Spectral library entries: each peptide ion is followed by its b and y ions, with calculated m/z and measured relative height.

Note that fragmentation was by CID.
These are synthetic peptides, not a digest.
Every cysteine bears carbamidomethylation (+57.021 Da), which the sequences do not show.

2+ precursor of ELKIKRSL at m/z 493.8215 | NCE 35
372.758 7 y6^2
375.235 3 y3
428.274 9 b7^2
429.300 11 y7^2
484.313 100 b4
503.330 6 y4
616.414 5 y5
744.509 1 y6

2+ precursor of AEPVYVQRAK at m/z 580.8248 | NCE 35
201.087 1 b2
298.140 1 b3
374.251 3 y3
382.724 3 y6^2
472.253 4 b8^2
480.785 100 y8^2
502.310 7 y4
507.772 3 b9^2
545.306 3 y9^2
560.271 7 b5
601.378 6 y5
659.340 2 b6
764.441 16 y6
787.398 2 b7
863.510 2 y7
943.500 2 b8
960.562 6 y8
1014.537 4 b9

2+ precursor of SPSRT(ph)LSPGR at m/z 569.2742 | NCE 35
175.119 6 y1
185.092 1 b2
232.140 2 y2
329.193 50 y3
416.225 23 y4
428.225 31 b4
433.716 8 y7^2
453.708 1 b8^2
477.232 100 y8^2
482.218 1 b9^2
525.758 8 y9^2
529.309 42 y5
609.239 6 b5
710.323 2 y6
722.323 4 b6
809.355 18 b7
866.424 1 y7
906.408 1 b8
953.456 1 y8
963.430 2 b9

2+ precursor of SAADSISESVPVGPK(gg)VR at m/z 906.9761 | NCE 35
526.814 2 y9^2
545.257 2 b6
613.378 4 y4
670.399 22 y5
734.910 2 y13^2
761.331 2 b8
769.468 2 y6
827.942 1 y15^2
848.363 3 b9
866.521 100 y7
947.432 3 b10
965.589 8 y8
1052.621 10 y9
1143.553 1 b12
1181.664 4 y10
1268.696 11 y11
1638.833 1 b16

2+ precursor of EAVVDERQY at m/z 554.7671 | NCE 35
182.081 7 y1
201.087 9 b2
300.155 15 b3
310.140 4 y2
399.224 9 b4
400.201 1 b7^2
405.193 15 y6^2
454.727 17 y7^2
464.230 13 b8^2
466.241 18 y3
490.246 1 y8^2
514.251 5 b5
595.283 26 y4
643.293 2 b6
710.310 100 y5
799.394 4 b7
809.379 52 y6
908.447 11 y7
927.453 6 b8

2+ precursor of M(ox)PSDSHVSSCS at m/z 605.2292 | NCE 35
245.095 18 b2
266.081 17 y2
332.127 1 b3
336.126 3 b6^2
338.640 2 y6^2
353.113 8 y3
385.661 2 b7^2
429.177 7 b8^2
439.669 3 y8^2
440.145 18 y4
447.154 6 b4
472.693 7 b9^2
483.185 11 y9^2
531.711 53 y10^2
534.186 9 b5
539.213 54 y5
552.708 100 b10^2
671.245 9 b6
676.272 5 y6
763.304 18 y7
770.314 61 b7
857.346 26 b8
878.331 12 y8
944.378 23 b9
965.363 31 y9
1062.416 16 y10

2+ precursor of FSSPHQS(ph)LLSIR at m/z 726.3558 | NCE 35
235.108 3 b2
288.203 6 y2
322.140 5 b3
375.235 31 y3
384.704 1 y6^2
419.193 4 b4
482.700 4 b8^2
488.319 18 y4
517.263 81 y8^2
539.242 45 b9^2
556.251 14 b5
565.790 100 y9^2
582.758 3 b10^2
601.403 20 y5
609.306 36 y10^2
639.300 2 b11^2
652.822 7 y11^2
684.310 27 b6
768.402 8 y6
851.308 2 b7
896.460 6 y7
964.392 3 b8
1033.519 6 y8
1077.476 15 b9
1130.572 5 y9
1164.509 2 b10
1277.593 5 b11

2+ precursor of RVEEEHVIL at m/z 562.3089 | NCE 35
245.186 14 y2
344.254 17 y3
390.685 41 b6^2
440.220 100 b7^2
481.313 3 y4
484.258 25 y8^2
496.762 63 b8^2
514.262 4 b4
610.356 2 y5
643.305 2 b5
780.363 15 b6
879.432 14 b7

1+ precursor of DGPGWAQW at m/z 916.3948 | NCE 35
327.130 2 b4
333.156 5 y2
404.193 5 y3
513.209 48 b5
584.246 66 b6
590.272 7 y4
647.294 1 y5
712.305 100 b7
744.346 95 y6
801.368 16 y7

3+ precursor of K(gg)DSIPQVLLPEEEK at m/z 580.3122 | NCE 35
316.150 8 y5^2
372.692 4 y6^2
392.203 6 b6^2
429.234 9 y7^2
441.738 35 b7^2
478.769 6 y8^2
498.280 67 b8^2
534.241 1 y4
542.798 2 y9^2
554.822 100 b9^2
558.288 19 b4
591.324 10 y10^2
631.293 84 y5
655.341 1 b5
667.869 1 b11^2
732.391 2 b12^2
744.377 38 y6
748.896 1 y13^2
783.400 10 b6
796.912 1 b13^2
857.461 26 y7
882.468 13 b7
956.530 6 y8
995.552 5 b8
1108.636 1 b9

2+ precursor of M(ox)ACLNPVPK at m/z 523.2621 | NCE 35
219.080 13 b2
244.166 76 y2
343.234 3 y3
379.110 29 b3
414.226 16 y7^2
440.287 43 y4
449.744 3 y8^2
492.194 28 b4
554.330 40 y5
606.237 32 b5
667.414 40 y6
703.290 4 b6
802.359 100 b7
827.444 60 y7
898.482 12 y8
899.411 7 b8